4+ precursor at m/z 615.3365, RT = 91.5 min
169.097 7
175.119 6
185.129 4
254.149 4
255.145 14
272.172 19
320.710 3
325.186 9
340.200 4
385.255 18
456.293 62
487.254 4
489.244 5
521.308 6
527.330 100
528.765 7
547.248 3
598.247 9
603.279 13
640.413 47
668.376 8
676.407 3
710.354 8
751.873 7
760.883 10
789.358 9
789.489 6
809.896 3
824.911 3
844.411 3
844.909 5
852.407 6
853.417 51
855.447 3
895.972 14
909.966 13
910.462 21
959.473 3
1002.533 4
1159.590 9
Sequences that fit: {"APVGPVFADPAHPYTQGLLAAIPR": "very high, 99%"}
Molecular formula: C115H176N30O30; Monoisotopic mass: 2457.3169 Da; Intensity explained: 85%; Bond coverage: 15 of 23; Protein match: Oligopeptide/dipeptide ABC transporter, ATPase subunit (Pden_1325, A1B1N6); Location: 235-258; Precursor neutral mass: 2457.317 Da; Order not shown by the fragments: A1-P2, V3-G4, P5-V6, A8-H12, P13-Y14
Assignments:
169.097 7 b2
175.119 6 y1
185.129 4 int(LA)
254.149 4 int(PVG)
255.145 14 y2-NH3
272.172 19 y2
320.710 3 y6++
325.186 9 b4
340.200 4 unknown
385.255 18 y3
456.293 62 y4
487.254 4 unknown
489.244 5 unknown
521.308 6 b6
527.330 100 y5
528.765 7 unknown
547.248 3 int(PYTQG)
598.247 9 unknown
603.279 13 unknown
640.413 47 y6
668.376 8 b7
676.407 3 unknown
710.354 8 b14++
751.873 7 b15-H2O++
760.883 10 b15++
789.358 9 unknown
789.489 6 unknown
809.896 3 unknown
824.911 3 b16++
844.411 3 b17-H2O++
844.909 5 b17-NH3++
852.407 6 unknown
853.417 51 b17++
855.447 3 unknown
895.972 14 y17++
909.966 13 b18++
910.462 21 b18++ 13C
959.473 3 unknown
1002.533 4 unknown
1159.590 9 b12

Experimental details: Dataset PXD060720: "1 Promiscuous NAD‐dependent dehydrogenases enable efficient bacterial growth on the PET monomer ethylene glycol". The sample analysed here came from Paracoccus denitrificans SD1. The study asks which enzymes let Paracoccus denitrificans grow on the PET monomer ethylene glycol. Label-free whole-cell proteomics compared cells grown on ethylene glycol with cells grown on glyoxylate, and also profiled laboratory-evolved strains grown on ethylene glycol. The sample: material: cells. Proteins were cut into peptides with trypsin. Instrument: Orbitrap Exploris 480 (fragmentation by HCD).